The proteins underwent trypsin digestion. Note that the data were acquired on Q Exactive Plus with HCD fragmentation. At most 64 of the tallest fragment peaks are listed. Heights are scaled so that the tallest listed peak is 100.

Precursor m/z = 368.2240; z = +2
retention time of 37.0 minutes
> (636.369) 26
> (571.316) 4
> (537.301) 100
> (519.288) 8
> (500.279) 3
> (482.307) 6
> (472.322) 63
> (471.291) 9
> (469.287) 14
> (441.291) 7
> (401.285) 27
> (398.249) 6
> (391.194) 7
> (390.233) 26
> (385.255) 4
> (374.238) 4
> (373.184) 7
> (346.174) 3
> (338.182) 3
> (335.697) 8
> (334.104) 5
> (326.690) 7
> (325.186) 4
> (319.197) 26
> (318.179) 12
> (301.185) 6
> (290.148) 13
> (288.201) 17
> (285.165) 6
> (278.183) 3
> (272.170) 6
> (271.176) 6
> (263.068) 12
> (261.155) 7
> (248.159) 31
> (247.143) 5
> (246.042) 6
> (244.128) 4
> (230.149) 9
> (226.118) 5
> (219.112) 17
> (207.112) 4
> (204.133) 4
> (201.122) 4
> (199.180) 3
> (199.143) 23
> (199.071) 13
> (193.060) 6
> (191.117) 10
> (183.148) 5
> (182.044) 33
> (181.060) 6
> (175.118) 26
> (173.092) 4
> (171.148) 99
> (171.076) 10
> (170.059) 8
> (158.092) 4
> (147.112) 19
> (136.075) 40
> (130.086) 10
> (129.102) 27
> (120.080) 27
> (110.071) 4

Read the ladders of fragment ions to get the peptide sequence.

Taking the precursor at m/z 368.2240 with its charge of 2+, we get a neutral mass of 734.433 Da.

y ladder, starting at 19.018 for water plus a proton, read from the C-terminus:
y1 147.112: +128.094 = K
y2 248.159: +101.047 = T
y3 319.197: +71.038 = A
y4 390.233: +71.036 = A
y5 537.301: +147.068 = F
y6 636.369: +99.068 = V
Gap between the last y ion and the whole peptide (MH+): 99.07 = V

Sequence matched: VVFAATK (theoretical mass 734.433 Da).

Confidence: high, 99%
Peak assignments: 537.301 = y5+; 171.148 = a2+; 248.159 = y2+; 120.080 = Imm-F; 129.102 = y1-H2O+; 319.197 = y3+; 390.233 = y4+; 636.369 = y6+; 199.143 = b2+; 147.112 = y1+; 219.112 = internal FA; 290.148 = internal FAA; 318.179 = internal VFA; 130.086 = y1-NH3+; 191.117 = internal FA-CO; 230.149 = y2-H2O+; 519.288 = y5-H2O+; 391.194 = internal FAAT; 301.185 = y3-H2O+; 247.143 = internal VF; 226.118 = internal AAT-H2O; 571.316 = b6-H2O+; 173.092 = internal AT; 244.128 = internal AAT